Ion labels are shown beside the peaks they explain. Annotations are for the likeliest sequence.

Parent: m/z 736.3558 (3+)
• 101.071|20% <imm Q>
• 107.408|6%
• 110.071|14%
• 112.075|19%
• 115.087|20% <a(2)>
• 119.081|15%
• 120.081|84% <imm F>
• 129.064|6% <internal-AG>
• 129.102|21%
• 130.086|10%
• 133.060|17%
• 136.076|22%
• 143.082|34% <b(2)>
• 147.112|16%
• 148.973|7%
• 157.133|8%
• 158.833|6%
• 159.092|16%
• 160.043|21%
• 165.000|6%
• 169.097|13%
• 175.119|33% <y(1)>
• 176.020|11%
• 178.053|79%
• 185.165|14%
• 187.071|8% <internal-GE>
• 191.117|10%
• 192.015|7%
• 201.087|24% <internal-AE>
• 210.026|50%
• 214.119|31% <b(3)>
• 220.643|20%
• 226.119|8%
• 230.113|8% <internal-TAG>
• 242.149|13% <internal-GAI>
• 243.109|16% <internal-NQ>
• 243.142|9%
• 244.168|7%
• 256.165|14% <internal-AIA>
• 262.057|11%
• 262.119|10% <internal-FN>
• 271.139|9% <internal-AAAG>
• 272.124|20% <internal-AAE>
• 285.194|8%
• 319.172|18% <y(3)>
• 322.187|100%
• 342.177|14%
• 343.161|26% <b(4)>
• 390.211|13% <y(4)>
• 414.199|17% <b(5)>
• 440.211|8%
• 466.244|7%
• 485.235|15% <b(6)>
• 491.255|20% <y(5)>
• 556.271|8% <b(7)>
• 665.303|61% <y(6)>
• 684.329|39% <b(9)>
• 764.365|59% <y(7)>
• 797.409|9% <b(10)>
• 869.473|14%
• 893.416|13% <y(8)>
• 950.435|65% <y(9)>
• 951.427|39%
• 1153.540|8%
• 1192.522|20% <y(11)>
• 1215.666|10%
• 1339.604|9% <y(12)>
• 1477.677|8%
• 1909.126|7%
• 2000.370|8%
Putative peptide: AAAEAAAGAIAFNQGEVC(pam)TAGSR
Estimated probability: 0.90
Alternatives: none
Chemical formula: C91H147N29O33S; Monoisotopic mass: 2206.0437 Da; Order not shown by the fragments: G8-A9, N13-Q14, G21-S22

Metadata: Proteins were proteolysed with trypsin. The peptides were measured on Orbitrap Fusion. These are deconvoluted peaks, so an ion of higher charge, the precursor included, can appear at its 1+ m/z.